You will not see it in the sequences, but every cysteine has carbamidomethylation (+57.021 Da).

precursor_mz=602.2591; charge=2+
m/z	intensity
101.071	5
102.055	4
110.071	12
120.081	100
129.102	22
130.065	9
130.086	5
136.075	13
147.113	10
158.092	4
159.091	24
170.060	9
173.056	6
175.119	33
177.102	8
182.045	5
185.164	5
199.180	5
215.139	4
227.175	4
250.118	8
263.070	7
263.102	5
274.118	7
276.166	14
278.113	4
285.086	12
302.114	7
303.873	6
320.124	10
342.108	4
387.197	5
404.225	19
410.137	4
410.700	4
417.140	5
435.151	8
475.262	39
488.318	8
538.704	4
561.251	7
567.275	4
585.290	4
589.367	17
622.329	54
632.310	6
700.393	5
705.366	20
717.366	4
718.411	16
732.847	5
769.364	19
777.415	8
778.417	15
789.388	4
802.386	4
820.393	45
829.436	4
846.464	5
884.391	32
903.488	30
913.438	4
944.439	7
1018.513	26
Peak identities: 175.119 y1 +R, 276.166 y2 +T, 404.225 y3 +Q, 475.262 y4 +A, 622.329 y5 +F, 769.364 y6 +M(ox), 884.391 y7 +D, 173.056 b2 +DG, 320.124 b3 +F, 435.151 b4 +D, 158.092 y1-NH3, 387.197 y3-NH3, 705.366 y6-CH4SO, 820.393 y7-CH4SO, 302.114 b3-H2O, 417.140 b4-H2O, 263.070 int DM(ox), 263.102 int FD, 410.137 int FDM(ox), 101.071 immonium Q, 120.081 immonium F
Best match: DGFDM(ox)FAQTR 99%
Modifications: oxidation on M5
Molecular formula: C51H74N14O18S
Monoisotopic mass: 1202.5026 Da
Precursor mass error: +0.9 ppm
Matched intensity: 54%
Cleavages seen: 8 of 9
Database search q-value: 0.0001
Protein's organism: Homo sapiens
Order not shown by the fragments: D1-G2
Probable co-eluting peptide: WDGQETTLVR/2 at m/z 602.80, with 488.318 y4, 589.367 y5, 718.411 y6, 846.464 y7, 903.488 y8, 1018.513 y9

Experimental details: Material from Homo sapiens was analysed. Conditions of this sample: material: right atrium biopsy; clinical group: mitral valve regurgitation; fraction: 10. The proteins had been digested by trypsin. Instrument: Q Exactive, HCD.